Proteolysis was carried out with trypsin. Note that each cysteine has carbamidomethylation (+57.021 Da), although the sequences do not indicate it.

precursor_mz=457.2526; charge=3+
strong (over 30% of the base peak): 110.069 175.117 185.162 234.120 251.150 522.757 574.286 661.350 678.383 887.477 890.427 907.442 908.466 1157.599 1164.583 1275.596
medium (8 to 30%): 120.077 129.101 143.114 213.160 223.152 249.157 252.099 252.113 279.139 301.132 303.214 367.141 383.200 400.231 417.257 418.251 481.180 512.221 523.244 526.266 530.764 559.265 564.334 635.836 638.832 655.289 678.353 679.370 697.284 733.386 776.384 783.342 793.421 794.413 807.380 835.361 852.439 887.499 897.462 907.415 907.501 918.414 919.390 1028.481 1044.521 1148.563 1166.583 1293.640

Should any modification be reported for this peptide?
No, none.

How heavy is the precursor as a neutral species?
Taking the proton mass 1.00728 off the m/z and then multiplying by 3 gives 1368.736 Da.

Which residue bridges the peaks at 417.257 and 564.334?
Observed 147.077, residue mass 147.068, matched to phenylalanine (F).

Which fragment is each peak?
175.12 (y_1), 303.21 (y_2), 417.26 (y_3), 564.33 (y_4), 907.44 (y_7), 522.76 (y_8²⁺), 1157.60 (y_9), 635.84 (y_10²⁺), 213.16 (b_2), 400.23 (y_3-NH3), 661.35 (y_5-NH3), 776.38 (y_6-NH3), 890.43 (y_7-NH3), 223.15 (b_4-H2O²⁺), 185.16 (a_2), 481.18 (int. HNDN), 110.07 (immonium H)

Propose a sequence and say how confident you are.
VILHNDNFNKR [very high, 99%]

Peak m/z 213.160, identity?
The identity of the m/z 213.160 peak is b_2: the first 2 residues (VI), charge 1+.

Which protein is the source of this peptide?
ATP-dependent Clp protease adapter protein CLPS1, chloroplastic (CPLS1, Q9SX29), residues 84 to 94; number of other genes with the same peptide: 1.